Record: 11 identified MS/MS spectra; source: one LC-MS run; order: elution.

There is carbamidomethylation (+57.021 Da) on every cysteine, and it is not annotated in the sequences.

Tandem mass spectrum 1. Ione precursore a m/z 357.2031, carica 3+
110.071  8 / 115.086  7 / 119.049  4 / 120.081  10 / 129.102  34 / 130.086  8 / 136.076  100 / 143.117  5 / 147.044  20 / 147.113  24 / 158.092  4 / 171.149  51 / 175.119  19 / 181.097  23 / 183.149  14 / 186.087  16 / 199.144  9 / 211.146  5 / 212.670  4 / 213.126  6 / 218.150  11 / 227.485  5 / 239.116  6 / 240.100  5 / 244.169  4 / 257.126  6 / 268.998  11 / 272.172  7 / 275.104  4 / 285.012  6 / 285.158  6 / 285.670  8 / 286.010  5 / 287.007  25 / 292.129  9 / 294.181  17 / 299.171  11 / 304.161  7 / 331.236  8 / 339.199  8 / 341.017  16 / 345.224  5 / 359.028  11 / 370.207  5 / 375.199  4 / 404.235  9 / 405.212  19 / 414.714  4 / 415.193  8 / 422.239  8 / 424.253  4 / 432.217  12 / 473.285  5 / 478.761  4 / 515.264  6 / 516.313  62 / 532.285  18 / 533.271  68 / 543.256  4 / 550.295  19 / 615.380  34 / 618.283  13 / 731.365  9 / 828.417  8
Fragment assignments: 175.119 is y1 +R, 304.161 is y2 +E, 432.217 is y3 +Q, 618.283 is y5 +GE, 731.365 is y6 +L, 828.417 is y7 +P, 414.714 is y7 2+, 478.761 is y8 2+ +K, 158.092 is y1-NH3, 415.193 is y3-NH3, 543.256 is y4-H2O, 218.150 is b4-NH3 2+
Candidates: {"LKPLGEQER": "very likely"}
PTMs: none
Elemental formula: C46H80N14O15
Cleavages seen: 7 of 8
Source protein: Thimet oligopeptidase (THOP1, Q1JPJ8)
Organism: Bos taurus

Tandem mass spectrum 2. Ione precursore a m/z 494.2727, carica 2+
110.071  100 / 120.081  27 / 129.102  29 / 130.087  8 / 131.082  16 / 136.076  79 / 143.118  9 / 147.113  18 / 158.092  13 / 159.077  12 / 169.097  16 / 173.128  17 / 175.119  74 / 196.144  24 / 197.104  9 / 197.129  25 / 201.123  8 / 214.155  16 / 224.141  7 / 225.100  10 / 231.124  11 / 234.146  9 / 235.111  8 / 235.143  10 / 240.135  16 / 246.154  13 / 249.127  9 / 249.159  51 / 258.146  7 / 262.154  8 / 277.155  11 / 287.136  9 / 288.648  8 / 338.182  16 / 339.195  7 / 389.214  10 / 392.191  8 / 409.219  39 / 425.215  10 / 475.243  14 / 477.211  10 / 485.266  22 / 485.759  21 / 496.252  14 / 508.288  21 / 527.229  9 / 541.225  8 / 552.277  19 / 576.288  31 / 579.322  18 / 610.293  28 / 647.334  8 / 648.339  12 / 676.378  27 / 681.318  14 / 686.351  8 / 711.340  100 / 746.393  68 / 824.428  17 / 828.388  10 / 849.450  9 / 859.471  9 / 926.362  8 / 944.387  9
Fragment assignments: 175.119 is y1 +R, 338.182 is y2 +Y, 475.243 is y3 +H, 576.288 is y4 +T, 288.648 is y4 2+, 746.393 is y6 +GL, 859.471 is y7 +L, 158.092 is y1-NH3, 224.141 is b2-H2O, 214.155 is a2, 485.266 is precursor-H2O 2+, 485.759 is precursor-NH3 2+, 110.071 is immonium H, 136.076 is immonium Y
Candidates: {"QLGLTHYR": "near certain"}
PTMs: none
Elemental formula: C44H70N14O12
Cleavages seen: 6 of 7
Source protein: Cytosolic beta-glucosidase (GBA3, A0A3Q1M378)
Organism: Bos taurus
Probably co-isolated: KHNNCMASHLTPAVYAR (4+), giving 246.154 is y2, 409.219 is y3, 508.288 is y4, 579.322 is y5, 676.378 is y6

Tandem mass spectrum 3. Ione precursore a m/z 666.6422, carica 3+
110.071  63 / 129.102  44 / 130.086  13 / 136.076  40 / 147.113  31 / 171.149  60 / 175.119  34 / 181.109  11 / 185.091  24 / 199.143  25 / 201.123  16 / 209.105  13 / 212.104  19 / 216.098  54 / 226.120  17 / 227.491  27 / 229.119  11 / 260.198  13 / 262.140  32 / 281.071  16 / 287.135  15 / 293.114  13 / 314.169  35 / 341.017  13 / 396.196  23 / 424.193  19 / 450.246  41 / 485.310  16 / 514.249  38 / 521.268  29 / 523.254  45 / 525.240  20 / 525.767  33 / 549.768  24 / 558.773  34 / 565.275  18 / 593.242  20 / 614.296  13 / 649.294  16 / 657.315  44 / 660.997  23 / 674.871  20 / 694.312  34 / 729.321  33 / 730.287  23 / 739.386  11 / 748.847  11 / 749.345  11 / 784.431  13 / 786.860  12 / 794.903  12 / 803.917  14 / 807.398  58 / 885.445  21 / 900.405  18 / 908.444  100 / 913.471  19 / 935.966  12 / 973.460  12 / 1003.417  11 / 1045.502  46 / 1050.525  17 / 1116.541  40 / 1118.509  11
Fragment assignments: 147.113 is y1 +K, 262.140 is y2 +D, 593.242 is y5 +TDD, 1003.417 is y8 +CIH, 729.321 is y12 2+, 900.405 is y15 2+ +DLN, 199.143 is b2 +VV, 314.169 is b3 +D, 129.102 is y1-H2O, 130.086 is y1-NH3, 171.149 is a2, 110.071 is immonium H
Candidates: {"VVDLNPDKNCIHTDDDK": "near certain"}
PTMs: only the fixed ones
Elemental formula: C82H132N24O32S
Cleavages seen: 7 of 16

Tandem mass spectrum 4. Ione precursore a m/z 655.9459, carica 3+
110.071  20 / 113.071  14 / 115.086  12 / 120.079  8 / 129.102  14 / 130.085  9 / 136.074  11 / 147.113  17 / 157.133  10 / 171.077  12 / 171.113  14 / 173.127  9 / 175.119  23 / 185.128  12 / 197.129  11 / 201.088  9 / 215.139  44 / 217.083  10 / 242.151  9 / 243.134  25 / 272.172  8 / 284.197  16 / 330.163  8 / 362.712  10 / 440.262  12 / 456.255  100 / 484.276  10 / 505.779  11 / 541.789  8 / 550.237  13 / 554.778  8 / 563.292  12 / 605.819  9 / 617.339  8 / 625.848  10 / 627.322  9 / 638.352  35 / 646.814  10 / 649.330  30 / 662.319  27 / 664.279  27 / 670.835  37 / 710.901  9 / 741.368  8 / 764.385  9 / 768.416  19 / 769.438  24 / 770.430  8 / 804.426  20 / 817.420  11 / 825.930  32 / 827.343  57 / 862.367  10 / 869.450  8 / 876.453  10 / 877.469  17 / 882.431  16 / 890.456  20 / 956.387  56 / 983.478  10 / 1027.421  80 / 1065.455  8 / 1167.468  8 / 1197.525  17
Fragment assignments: 175.119 is y1 +R, 272.172 is y2 +P, 456.255 is y4 +PS, 243.134 is b2 +LE, 215.139 is a2, 110.071 is immonium H, 136.074 is immonium Y
Candidates: {"LETDLYCTHM(ox)DDPSPR": "very likely"}
PTMs: oxidation on M10
Elemental formula: C81H124N22O31S2
Cleavages seen: 4 of 15
Source protein: Carbonic anhydrase (CA12, F1MPL2)
Organism: Bos taurus
Probably co-isolated: LGIAEYNSQCR (2+), giving 171.113 is b2, 284.197 is b3, 484.276 is b5, 550.237 is y4, 664.279 is y5, 827.343 is y6, 956.387 is y7, 1027.421 is y8, 1197.525 is y10

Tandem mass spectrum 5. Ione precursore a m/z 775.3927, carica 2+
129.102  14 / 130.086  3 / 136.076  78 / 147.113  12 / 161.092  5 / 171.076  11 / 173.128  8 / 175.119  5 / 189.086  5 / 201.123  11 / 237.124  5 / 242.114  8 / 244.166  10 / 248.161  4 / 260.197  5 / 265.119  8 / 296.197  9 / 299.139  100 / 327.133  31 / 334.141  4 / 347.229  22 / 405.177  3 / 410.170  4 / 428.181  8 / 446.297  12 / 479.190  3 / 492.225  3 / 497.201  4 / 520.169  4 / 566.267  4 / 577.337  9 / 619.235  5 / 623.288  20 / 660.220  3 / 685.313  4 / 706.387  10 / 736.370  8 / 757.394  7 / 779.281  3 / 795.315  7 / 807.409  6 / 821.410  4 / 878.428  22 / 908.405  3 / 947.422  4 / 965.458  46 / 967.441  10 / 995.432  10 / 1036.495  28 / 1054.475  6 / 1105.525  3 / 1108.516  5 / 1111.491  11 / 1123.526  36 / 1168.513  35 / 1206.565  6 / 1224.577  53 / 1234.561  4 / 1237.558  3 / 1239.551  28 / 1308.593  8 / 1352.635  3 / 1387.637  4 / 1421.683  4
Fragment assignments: 147.113 is y1 +K, 248.161 is y2 +T, 492.225 is y4 +DE, 795.315 is y7 +GMD, 908.405 is y8 +L, 995.432 is y9 +S, 1108.516 is y10 +I, 1237.558 is y11 +E, 1308.593 is y12 +A, 1421.683 is y13 +L, 129.102 is y1-H2O, 130.086 is y1-NH3, 296.197 is b3-NH3
Candidates: {"KLAEISLGMDDETK": "very likely"}
PTMs: none
Elemental formula: C65H112N16O25S
Cleavages seen: 10 of 13
Source protein: Desmoglein 3 (DSG3, E1BM91)
Organism: Bos taurus
Probably co-isolated: YYTSASGDEMVSLK (2+), giving 260.197 is y2, 327.133 is b2, 347.229 is y3, 428.181 is b3, 446.297 is y4, 577.337 is y5, 821.410 is y7, 878.428 is y8, 965.458 is y9, 1036.495 is y10, 1123.526 is y11, 1224.577 is y12, 1387.637 is y13

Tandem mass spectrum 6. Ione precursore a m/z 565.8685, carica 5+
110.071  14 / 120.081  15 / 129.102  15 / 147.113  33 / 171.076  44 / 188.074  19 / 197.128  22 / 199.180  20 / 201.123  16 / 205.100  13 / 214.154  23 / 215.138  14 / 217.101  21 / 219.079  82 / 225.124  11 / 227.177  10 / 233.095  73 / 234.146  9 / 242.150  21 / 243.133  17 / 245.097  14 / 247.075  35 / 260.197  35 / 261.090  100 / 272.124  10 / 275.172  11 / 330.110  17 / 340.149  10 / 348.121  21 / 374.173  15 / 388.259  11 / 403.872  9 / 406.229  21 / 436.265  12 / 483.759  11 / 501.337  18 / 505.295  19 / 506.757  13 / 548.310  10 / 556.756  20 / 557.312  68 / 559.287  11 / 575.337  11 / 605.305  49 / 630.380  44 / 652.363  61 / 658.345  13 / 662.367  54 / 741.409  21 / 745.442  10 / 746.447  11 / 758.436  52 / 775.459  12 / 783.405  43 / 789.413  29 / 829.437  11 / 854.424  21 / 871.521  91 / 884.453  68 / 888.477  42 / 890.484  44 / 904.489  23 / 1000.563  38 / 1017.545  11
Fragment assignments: 147.113 is y1 +K, 275.172 is y3 +GA, 506.757 is y10 2+, 829.437 is b6, 483.759 is b7 2+ +H, 605.305 is b9 2+ +WG, 403.872 is b9 3+, 129.102 is y1-H2O, 201.123 is y2-NH3, 406.229 is b6-H2O 2+, 110.071 is immonium H, 120.081 is immonium F
Candidates: {"LRQFHFHWGITDDCGSEHLVDGAK": "very likely"}
PTMs: only the fixed ones
Elemental formula: C125H181N37O37S
Cleavages seen: 6 of 23

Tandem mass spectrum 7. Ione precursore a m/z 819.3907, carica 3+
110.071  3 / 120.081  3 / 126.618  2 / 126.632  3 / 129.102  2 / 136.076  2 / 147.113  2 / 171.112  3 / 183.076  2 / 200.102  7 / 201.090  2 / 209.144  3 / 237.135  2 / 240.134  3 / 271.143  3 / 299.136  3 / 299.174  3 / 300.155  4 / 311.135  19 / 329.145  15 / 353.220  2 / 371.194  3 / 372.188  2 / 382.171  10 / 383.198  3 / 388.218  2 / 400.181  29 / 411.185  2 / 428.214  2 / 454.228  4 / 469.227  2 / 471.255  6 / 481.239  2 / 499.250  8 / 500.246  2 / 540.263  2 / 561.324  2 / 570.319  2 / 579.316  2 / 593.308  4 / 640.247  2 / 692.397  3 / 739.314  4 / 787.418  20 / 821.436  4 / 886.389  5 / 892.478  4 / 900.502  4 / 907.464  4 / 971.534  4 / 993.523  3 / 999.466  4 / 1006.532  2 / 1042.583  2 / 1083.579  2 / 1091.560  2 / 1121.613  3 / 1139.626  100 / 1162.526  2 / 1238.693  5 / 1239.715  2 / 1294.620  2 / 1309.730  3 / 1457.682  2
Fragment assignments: 147.113 is y1 +K, 593.308 is y4 +PYW, 907.464 is y7 +GEK, 454.228 is y7 2+, 1006.532 is y8 +V, 1294.620 is y10 +CQ, 1457.682 is y11 +Y, 237.135 is b2 +HV, 640.247 is b6, 739.314 is b7 +V, 886.389 is b8 +F, 999.466 is b9 +I, 500.246 is b9 2+, 1162.526 is b10 +Y, 129.102 is y1-H2O, 209.144 is a2, 110.071 is immonium H, 120.081 is immonium F, 136.076 is immonium Y
Candidates: {"HVGEGCVFIYCQVGEKPYWK": "very likely"}
PTMs: only the fixed ones
Elemental formula: C113H162N28O30S2
Cleavages seen: 10 of 19

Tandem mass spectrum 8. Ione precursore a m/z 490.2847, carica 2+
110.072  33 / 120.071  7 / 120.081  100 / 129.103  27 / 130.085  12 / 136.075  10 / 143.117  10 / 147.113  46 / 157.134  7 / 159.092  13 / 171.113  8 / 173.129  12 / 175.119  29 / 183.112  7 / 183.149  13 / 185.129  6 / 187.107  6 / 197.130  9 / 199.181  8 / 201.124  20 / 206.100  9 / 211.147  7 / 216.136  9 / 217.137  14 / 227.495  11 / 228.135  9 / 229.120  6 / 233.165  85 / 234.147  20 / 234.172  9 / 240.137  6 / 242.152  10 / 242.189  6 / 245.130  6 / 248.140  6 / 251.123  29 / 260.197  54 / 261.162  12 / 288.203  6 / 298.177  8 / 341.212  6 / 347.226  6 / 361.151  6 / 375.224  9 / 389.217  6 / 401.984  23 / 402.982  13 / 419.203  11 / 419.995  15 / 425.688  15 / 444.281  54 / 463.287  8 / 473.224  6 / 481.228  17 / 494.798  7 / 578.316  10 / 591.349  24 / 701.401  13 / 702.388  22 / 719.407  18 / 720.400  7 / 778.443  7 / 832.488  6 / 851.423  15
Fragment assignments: 147.113 is y1 +K, 234.147 is y2 +S, 347.226 is y3 +L, 444.281 is y4 +P, 591.349 is y5 +F, 719.407 is y6 +Q, 832.488 is y7 +I, 261.162 is b2 +FI, 389.217 is b3 +Q, 129.103 is y1-H2O, 130.085 is y1-NH3, 216.136 is y2-H2O, 701.401 is y6-H2O, 702.388 is y6-NH3, 233.165 is a2, 173.129 is int LS-CO, 183.112 is int LS-H2O, 201.124 is int LS, 298.177 is int PLS, 120.081 is immonium F
Candidates: {"FIQFPLSK": "near certain"}
PTMs: none
Elemental formula: C49H74N10O11
Cleavages seen: 7 of 7
Source protein: Beta-1,3-galactosyl-O-glycosyl-glycoprotein beta-1,6-N-acetylglucosaminyltransferase 3 (GCNT3, Q7YQE1)
Organism: Bos taurus

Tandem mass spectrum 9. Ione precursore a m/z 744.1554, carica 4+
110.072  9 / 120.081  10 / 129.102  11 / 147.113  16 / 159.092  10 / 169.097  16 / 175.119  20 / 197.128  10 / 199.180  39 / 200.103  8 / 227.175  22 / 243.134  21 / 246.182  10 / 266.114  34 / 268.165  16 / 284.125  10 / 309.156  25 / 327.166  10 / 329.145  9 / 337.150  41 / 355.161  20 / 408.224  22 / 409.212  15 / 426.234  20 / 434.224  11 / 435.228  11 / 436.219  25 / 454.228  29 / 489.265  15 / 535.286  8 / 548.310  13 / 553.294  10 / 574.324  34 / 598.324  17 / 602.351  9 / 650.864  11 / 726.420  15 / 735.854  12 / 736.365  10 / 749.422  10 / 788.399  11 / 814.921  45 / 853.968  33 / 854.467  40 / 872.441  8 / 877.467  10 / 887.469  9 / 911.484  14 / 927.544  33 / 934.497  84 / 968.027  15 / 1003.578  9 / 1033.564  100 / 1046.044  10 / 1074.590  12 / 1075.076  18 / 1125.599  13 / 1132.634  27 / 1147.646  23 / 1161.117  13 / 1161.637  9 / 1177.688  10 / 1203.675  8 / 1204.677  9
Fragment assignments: 175.119 is y1 +R, 927.544 is y8, 1177.688 is y10 +HL, 853.968 is y15 2+, 911.484 is y16 2+ +D, 968.027 is y17 2+ +I, 1074.590 is y20 2+ +GGV, 227.175 is b2 +LL, 199.180 is a2, 110.072 is immonium H, 854.467 is y15 2+ isotope
Candidates: {"LLEAQVATGGVIDPTGHHHLPMLVALQR": "very likely"}
PTMs: none
Elemental formula: C132H217N39O37S
Cleavages seen: 8 of 27
Source protein: Epiplakin 1 (EPPK1, A0A3Q1LMV9)
Organism: Bos taurus

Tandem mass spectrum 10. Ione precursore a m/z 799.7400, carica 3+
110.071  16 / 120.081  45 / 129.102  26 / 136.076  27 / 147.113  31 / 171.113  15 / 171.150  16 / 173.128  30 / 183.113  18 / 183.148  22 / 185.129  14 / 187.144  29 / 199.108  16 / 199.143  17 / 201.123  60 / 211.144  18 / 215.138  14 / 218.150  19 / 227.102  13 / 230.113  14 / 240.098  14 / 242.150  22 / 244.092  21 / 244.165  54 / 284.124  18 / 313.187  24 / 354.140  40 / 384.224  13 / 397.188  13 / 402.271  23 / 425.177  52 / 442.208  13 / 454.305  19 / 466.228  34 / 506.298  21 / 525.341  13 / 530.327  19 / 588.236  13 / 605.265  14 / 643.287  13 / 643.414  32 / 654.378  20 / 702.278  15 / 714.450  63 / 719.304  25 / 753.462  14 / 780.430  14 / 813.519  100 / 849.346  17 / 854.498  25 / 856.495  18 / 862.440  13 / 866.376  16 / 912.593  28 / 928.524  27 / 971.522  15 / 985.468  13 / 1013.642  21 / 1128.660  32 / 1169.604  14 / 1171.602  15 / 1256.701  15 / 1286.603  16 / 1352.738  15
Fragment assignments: 147.113 is y1 +K, 218.150 is y2 +A, 402.271 is y4 +AL, 530.327 is y5 +Q, 643.414 is y6 +L, 714.450 is y7 +A, 813.519 is y8 +V, 912.593 is y9 +V, 1013.642 is y10 +T, 1128.660 is y11 +D, 1256.701 is y12 +Q, 442.208 is b4, 605.265 is b5 +Y, 719.304 is b7 +GG, 866.376 is b8 +F, 129.102 is y1-H2O, 201.123 is y2-NH3, 240.098 is b2-NH3, 354.140 is b3-NH3, 425.177 is b4-NH3, 588.236 is b5-NH3, 702.278 is b7-NH3, 849.346 is b8-NH3, 171.113 is int VA, 171.150 is int VV-CO, 185.129 is int AL, 199.143 is int VV, 230.113 is int TQ, 242.150 is int LQ, 244.092 is int QD, 313.187 is int ALQ, 384.224 is int ALQA, 120.081 is immonium F, 136.076 is immonium Y
Candidates: {"QQNAYGGFSSTQDTVVALQALAK": "near certain"}
PTMs: none
Elemental formula: C104H165N29O36
Cleavages seen: 15 of 22
Source protein: Alpha-2-macroglobulin like 1 (A2ML1, F1MB32)
Organism: Bos taurus

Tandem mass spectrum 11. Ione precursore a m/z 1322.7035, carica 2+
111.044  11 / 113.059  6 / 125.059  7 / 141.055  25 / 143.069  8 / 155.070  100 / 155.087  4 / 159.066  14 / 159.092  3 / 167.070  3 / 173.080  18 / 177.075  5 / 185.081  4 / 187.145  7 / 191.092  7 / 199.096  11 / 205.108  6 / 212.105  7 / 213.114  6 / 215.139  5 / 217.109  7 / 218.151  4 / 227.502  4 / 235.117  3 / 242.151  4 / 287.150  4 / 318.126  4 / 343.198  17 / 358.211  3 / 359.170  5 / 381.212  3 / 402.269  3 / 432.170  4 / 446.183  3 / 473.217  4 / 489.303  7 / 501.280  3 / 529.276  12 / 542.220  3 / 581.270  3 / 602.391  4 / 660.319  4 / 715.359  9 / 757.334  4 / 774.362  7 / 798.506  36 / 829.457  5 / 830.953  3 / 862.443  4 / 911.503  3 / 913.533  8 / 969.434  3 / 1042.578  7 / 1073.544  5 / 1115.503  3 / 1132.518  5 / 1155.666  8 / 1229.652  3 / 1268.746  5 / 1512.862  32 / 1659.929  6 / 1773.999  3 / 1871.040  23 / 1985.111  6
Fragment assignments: 218.151 is y2 +AK, 402.269 is y4 +AI, 489.303 is y5 +S, 602.391 is y6 +L, 798.506 is y8 +PV, 913.533 is y9 +D, 1042.578 is y10 +E, 1155.666 is y11 +L, 1268.746 is y12 +L, 1512.862 is y14 +PF, 1659.929 is y15 +F, 1773.999 is y16 +N, 1871.040 is y17 +P, 215.139 is b2 +TL, 343.198 is b3 +Q, 529.276 is b4 +W, 660.319 is b5 +M, 774.362 is b6 +N, 1132.518 is b9 +PNF, 757.334 is b6-NH3, 1115.503 is b9-NH3, 187.145 is a2, 501.280 is a4, 358.211 is int PFL, 359.170 is int PNF, 432.170 is int WMN, 446.183 is int QWM, 473.217 is int NPNF, 159.092 is immonium W
Candidates: {"TLQWMNPNFPFLLEDPVLSAIAK": "near certain"}
PTMs: none
Elemental formula: C125H190N28O33S
Cleavages seen: 17 of 22
Source protein: NADP-dependent oxidoreductase domain-containing protein (LOC527068, M0QW04)
Organism: Bos taurus

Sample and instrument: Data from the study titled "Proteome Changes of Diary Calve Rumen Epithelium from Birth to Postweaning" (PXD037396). Sample organism: Bos taurus. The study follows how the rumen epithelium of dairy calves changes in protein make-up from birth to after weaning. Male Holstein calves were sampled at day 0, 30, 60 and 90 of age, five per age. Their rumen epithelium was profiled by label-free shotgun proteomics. Recorded for this sample: strain: Holstein; material: rumen epithelium. Digested with trypsin. These are HCD spectra acquired on Q Exactive HF.